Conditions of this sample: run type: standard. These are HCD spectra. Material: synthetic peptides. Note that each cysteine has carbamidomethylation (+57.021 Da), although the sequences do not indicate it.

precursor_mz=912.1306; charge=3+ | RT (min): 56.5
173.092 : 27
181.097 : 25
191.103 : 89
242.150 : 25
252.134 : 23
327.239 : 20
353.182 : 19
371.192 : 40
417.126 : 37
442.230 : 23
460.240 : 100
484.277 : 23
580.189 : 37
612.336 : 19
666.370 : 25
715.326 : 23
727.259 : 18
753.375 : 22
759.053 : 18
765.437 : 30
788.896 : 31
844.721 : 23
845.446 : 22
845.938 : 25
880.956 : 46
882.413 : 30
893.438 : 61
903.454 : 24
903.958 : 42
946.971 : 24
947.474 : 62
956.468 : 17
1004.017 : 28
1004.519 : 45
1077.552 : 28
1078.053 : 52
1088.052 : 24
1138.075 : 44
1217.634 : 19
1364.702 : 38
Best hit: LAGLEGAKLGFCFPDLALQGDTPTATA
P(correct): 90%
Modifications: only the fixed ones
Formula: C122H192N30O39S
Bonds covered: 9 of 26
Neutral mass: 2733.370 Da
Fragment matches:
y2-H2O	173.092
y2	191.103
b3	242.150
AGLE internal	371.192
y5-H2O	442.230
y5	460.240
b5	484.277
b7	612.336
y8-H2O	715.326
b15++	788.896
b17++	880.956
y10-H2O	956.468
b22++	1138.075
b12	1217.634
b13	1364.702